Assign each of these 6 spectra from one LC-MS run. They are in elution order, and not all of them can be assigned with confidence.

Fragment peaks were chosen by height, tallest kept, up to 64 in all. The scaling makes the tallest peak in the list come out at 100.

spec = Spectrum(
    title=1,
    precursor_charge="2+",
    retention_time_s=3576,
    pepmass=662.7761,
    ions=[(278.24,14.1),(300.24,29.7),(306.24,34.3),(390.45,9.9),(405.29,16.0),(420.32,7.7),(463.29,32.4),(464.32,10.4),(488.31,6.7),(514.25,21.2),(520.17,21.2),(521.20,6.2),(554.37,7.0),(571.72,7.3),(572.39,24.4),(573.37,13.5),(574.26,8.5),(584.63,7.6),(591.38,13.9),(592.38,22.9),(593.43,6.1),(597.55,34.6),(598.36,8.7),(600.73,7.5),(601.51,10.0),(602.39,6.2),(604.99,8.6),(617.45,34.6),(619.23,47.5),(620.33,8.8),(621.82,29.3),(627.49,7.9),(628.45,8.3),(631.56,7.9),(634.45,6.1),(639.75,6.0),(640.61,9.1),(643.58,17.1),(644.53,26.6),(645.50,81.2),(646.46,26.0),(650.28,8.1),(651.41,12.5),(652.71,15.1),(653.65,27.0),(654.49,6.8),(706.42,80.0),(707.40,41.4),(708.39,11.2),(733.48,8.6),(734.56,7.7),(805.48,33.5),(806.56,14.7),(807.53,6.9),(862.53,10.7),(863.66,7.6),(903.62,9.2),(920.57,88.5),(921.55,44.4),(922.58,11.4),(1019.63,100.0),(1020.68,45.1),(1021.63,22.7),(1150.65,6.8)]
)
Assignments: y3 (463.29), y4 (592.38), y5 (706.42), y6 (805.48), y7 (920.57), y8 (1019.63), y9²⁺ (597.55), b2 (306.24), b3 (405.29), b4 (520.17), b5 (619.23), b6 (733.48), b7 (862.53), b9 (1150.65), a2 (278.24), a5 (591.38), y3 13C (464.32), b4 13C (521.20), y4 13C (593.43), b5 13C (620.33), y5 13C (707.40), y6 13C (806.56), b7 13C (863.66), y7 13C (921.55), y8 13C (1020.68)
Likeliest peptide: MC(pam)VDVNEC(cam)QR [very likely]

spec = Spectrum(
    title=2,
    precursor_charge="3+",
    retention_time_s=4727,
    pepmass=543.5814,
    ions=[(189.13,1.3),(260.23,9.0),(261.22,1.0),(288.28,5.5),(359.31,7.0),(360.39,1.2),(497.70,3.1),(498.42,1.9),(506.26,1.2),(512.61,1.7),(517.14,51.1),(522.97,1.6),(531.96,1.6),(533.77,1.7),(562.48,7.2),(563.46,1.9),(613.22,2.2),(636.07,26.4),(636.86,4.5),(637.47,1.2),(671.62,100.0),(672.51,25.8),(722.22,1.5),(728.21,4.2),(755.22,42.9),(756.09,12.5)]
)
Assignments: y7²⁺ (497.70), y8²⁺ (562.48), y9²⁺ (636.07), y10²⁺ (671.62), b2 (288.28), b3 (359.31), a2 (260.23), b3 13C (360.39)
Likeliest peptide: C(pam)LAFEC(cam)PENYRR [toss-up]

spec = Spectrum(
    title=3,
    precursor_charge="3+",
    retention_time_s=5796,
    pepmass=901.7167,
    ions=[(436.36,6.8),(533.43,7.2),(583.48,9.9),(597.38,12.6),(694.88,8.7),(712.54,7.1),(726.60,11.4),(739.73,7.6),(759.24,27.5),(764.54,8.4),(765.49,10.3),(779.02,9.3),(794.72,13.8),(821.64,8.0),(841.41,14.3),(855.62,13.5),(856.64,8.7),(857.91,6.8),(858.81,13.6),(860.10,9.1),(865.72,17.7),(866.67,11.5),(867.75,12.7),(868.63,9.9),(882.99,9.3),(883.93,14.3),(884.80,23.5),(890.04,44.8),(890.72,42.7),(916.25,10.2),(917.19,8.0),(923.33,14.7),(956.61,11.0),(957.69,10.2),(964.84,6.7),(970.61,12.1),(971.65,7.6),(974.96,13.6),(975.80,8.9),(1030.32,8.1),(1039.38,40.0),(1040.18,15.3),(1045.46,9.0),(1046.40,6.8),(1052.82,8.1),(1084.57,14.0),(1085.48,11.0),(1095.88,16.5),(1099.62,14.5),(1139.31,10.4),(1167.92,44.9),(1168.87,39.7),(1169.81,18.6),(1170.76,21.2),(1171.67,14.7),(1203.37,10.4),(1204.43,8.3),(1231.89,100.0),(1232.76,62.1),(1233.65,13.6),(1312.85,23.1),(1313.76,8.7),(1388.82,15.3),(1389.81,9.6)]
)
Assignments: nothing assigned
Likeliest peptide: no peptide assigned

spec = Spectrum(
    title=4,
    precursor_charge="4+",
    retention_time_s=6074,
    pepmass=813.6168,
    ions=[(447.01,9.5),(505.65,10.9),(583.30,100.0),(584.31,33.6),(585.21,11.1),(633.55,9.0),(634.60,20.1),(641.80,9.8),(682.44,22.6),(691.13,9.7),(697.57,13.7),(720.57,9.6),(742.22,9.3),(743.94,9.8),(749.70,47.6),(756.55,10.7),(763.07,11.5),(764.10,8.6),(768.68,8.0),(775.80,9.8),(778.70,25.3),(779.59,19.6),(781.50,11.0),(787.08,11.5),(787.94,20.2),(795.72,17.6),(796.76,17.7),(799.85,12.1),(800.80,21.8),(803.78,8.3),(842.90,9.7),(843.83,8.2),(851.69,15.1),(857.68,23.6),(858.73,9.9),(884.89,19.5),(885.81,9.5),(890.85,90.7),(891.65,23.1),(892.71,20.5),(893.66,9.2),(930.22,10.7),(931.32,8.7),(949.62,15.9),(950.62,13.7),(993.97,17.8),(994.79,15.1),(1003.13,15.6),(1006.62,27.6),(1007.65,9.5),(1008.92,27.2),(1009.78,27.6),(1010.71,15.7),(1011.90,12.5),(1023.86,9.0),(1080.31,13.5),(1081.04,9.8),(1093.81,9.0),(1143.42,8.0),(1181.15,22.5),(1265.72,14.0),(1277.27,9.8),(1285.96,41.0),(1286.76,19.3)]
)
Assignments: y4 (583.30), y5 (682.44), y7²⁺ (447.01), y8 (949.62), y9 (1006.62), y12 (1265.72), y12²⁺ (633.55), y13²⁺ (697.57), b12²⁺ (634.60), b15²⁺ (742.22), b17²⁺ (842.90), b18²⁺ (930.22), b19²⁺ (993.97), b21²⁺ (1080.31), b26²⁺ (1285.96), y4 13C (584.31), y9 13C (1007.65)
Likeliest peptide: VQSTELC(cam)AGHLAGGTDSC(pam)QGDSGGPLVC(cam)FEK [very likely]

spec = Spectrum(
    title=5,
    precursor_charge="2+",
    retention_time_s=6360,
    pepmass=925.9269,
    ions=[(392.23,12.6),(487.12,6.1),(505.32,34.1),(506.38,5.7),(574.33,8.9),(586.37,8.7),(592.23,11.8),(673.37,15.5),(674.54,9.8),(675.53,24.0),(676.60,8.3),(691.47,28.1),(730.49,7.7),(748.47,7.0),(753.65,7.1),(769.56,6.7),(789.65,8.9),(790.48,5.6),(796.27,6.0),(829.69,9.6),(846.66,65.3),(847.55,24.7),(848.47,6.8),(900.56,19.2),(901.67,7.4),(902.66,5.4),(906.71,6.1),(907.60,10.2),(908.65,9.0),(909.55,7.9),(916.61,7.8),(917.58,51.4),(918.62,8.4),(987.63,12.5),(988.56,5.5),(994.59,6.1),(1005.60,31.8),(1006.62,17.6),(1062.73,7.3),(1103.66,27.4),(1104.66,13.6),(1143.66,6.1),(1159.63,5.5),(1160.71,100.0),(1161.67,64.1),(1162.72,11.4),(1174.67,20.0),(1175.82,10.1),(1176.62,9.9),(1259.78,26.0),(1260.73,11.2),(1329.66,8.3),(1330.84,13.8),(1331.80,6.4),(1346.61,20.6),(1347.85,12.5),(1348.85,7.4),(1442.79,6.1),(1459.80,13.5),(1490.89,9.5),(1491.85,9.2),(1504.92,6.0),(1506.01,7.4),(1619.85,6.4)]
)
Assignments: y3 (392.23), y4 (505.32), y6 (675.53), y7 (789.65), y8 (846.66), y9 (917.58), y10 (1103.66), y11 (1160.71), y12 (1259.78), y13 (1330.84), y14 (1490.89), b5 (592.23), b6 (691.47), b7 (748.47), b9 (1005.60), b10 (1062.73), b13 (1346.61), b14 (1459.80), b15 (1619.85), y9-NH3 (900.56), y11-NH3 (1143.66), b5-H2O (574.33), b6-H2O (673.37), b7-H2O (730.49), b8-H2O (916.61), b9-H2O (987.63), b11-NH3 (1159.63), b13-NH3 (1329.66), b14-NH3 (1442.79), y4 13C (506.38), y6 13C (676.60), y7 13C (790.48), y8 13C (847.55), y9-NH3 13C (901.67), y9 13C (918.62), b9 13C (1006.62), y10 13C (1104.66), y11 13C (1161.67), y12 13C (1260.73), y13 13C (1331.80), y14 13C (1491.85)
Likeliest peptide: SC(pam)VC(cam)AVGWAGNGILC(cam)GR [likely]

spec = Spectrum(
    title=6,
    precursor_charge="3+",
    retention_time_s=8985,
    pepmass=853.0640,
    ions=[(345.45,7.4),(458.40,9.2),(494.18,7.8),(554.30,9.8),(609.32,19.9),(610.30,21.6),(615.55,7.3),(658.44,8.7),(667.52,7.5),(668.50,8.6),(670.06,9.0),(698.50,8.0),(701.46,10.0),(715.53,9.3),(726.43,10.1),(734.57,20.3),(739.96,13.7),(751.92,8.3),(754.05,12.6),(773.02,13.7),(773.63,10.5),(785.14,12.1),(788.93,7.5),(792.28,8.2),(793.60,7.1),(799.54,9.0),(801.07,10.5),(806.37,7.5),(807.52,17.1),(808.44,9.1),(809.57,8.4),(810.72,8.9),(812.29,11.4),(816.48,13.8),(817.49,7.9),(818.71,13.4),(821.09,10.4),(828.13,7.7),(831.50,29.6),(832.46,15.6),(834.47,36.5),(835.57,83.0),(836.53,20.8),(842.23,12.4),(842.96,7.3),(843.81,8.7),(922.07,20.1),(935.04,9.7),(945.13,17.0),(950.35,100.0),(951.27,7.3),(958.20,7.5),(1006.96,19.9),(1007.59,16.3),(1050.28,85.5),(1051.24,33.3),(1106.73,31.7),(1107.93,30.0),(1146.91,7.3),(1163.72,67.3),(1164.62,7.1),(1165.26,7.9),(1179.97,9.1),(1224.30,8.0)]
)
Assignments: y9²⁺ (554.30), y15²⁺ (922.07), y16²⁺ (950.35), y17²⁺ (1006.96), y18²⁺ (1050.28), y19²⁺ (1106.73), y20²⁺ (1163.72), b4 (458.40), b6 (658.44), b7 (715.53), b12²⁺ (668.50), y7-NH3 (806.37)
Likeliest peptide: AC(cam)LISLGYDVENDRQGEAEFN(deam)R [long shot]

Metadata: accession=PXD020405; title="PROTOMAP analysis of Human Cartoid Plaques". Sample: Homo sapiens. Enzyme: trypsin. Fragmentation was done with CID. Fragments were measured at unit resolution, so match them within 0.5 m/z.